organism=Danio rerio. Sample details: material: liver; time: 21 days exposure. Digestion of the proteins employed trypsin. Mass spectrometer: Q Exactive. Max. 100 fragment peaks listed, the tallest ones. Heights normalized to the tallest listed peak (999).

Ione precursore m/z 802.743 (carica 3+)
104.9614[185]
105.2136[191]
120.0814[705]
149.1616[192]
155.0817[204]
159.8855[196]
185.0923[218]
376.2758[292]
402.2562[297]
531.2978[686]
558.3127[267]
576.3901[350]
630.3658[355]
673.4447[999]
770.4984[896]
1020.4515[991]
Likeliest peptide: [+229.1629]-TAEVDC[+57.0215]DPGFISDPPSIK[+229.1629] (prob. 90%)
Chemical formula: C100[13C]8H170N22[15N]2O35S
Explained intensity: 85%
Stretches of unproven order: T1-A2, D5-D7, P8-D13, S16-I17
Fragment annotation: immonium F at 120.0814; PG internal at 155.0817; PS internal at 185.0923; y1 at 376.2758; b2 at 402.2562; b3 at 531.2978; y3 at 576.3901; b4 at 630.3658; y4 at 673.4447; y5 at 770.4984; b7 at 1020.4515